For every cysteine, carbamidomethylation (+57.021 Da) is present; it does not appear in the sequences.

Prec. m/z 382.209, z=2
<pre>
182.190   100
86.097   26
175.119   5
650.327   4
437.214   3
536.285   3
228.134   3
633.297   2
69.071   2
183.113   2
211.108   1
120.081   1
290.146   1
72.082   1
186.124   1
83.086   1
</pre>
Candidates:
  AVGVDFR	very likely, 90%
PTMs: none
Theoretical neutral mass: 762.4024 Da
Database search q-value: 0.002
From protein: Ribitol/Xylitol/Arabitol transporter (IE992_22805, A0A927E1A3)
Taxon: Klebsiella pneumoniae
Peak identities: 72.082 imm V | 120.081 imm F | 175.119 y1 | 228.134 b3 | 437.214 y3 | 536.285 y4

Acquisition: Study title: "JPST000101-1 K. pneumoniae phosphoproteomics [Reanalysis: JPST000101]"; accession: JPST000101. Species of origin: Klebsiella pneumoniae. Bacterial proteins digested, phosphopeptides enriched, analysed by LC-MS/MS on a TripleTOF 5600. Sample conditions: extract: phosphopeptide enrichment. Proteins were subjected to digestion with trypsin. Acquisition instrument: TripleTOF 5600.